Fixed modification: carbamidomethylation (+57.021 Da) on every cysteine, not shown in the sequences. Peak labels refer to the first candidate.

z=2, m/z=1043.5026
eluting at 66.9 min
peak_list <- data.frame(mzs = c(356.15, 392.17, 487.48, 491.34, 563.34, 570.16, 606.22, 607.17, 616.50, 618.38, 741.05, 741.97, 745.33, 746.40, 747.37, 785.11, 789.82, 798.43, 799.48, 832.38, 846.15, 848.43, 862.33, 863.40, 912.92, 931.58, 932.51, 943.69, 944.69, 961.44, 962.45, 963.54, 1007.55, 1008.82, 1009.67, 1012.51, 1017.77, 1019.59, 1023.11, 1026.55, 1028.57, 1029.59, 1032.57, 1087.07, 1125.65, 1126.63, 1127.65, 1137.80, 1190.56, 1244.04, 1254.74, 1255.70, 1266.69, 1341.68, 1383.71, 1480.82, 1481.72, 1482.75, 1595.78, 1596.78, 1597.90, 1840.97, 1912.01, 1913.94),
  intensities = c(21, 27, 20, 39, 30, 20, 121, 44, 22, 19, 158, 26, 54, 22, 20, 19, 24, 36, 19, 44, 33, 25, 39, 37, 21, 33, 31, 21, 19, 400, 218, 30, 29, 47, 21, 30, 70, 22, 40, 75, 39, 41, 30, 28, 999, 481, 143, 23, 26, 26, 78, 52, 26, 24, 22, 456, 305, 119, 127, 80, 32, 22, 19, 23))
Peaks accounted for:
1125.65	y10
1126.63	y10 13C
1480.82	y13
961.44	b8
1481.72	y13 13C
962.45	b8 13C
741.05	y13^2
1595.78	y14
606.22	b5
1596.78	y14 13C
1254.74	y11
745.33	y6
1255.70	y11 13C
607.17	b5 13C
832.38	b7
1028.57	y9
491.34	b4
798.43	y14^2
931.58	y8
563.34	y10^2
392.17	b3
1341.68	b12
1383.71	y12
1840.97	b16
746.40	y6 13C
616.50	y5
356.15	y3-18
487.48	y4
1912.01	b17
Call: YVEVDPEEPPSVEELQAR (prob. 99%)
Elemental formula: C91H140N22O34
Error: +0.2 ppm
Explained intensity: 76%
Bonds covered: 13 of 17
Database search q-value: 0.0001
Residues whose order the peaks leave open: Y1-E3, S11-V12, L15-Q16

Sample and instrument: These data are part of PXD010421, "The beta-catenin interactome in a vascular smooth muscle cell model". The biological source of the sample is Rattus norvegicus. Digestion protease: trypsin. How were the spectra acquired? On LTQ Orbitrap Elite, using CID. Fragment masses are of low resolution, good to about 0.5 m/z.